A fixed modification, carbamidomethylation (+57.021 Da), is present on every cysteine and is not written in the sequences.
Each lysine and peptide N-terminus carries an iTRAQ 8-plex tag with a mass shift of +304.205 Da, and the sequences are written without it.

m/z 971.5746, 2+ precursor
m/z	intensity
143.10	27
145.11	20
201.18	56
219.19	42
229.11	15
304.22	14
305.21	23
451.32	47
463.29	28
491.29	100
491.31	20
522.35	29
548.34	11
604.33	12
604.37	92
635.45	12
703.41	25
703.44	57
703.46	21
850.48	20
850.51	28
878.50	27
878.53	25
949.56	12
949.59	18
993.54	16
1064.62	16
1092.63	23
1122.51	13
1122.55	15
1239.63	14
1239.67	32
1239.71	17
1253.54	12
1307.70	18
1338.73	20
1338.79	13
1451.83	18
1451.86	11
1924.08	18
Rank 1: WIVFVDNEIAK
Confidence: 0.99
Chemical formula: C78[13C]14H144N20[15N]2O23
Monoisotopic mass: 1941.1185 Da
Precursor mass error: +8.3 ppm
Intensity explained: 58%
Cleavages seen: 9 of 10
Source protein: Uncharacterized protein (Ahy_B05g074262, A0A444YYD4)
Protein positions: 111-121
Precursor neutral mass: 1941.135 Da
Assigned peaks: 491.29 is b1, 604.37 is b2, 703.44 is b3, 451.32 is y1, 1239.67 is y8, 522.35 is y2, 463.29 is a1, 850.51 is b4, 878.53 is y5, 1092.63 is y7, 305.21 is intact tag, 1338.73 is y9, 949.59 is b5, 1307.70 is b8, 1064.62 is b6, 993.54 is y6, 635.45 is y3, 1451.86 is y10

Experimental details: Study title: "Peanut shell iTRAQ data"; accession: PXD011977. Taxon: Arachis hypogaea. Experimental condition: run type: fraction series; material: shell; extract: high-pH reversed-phase peptide fraction; itraq channels: mixed treatment conditions. The digestion used trypsin. Acquisition was done on TripleTOF 5600.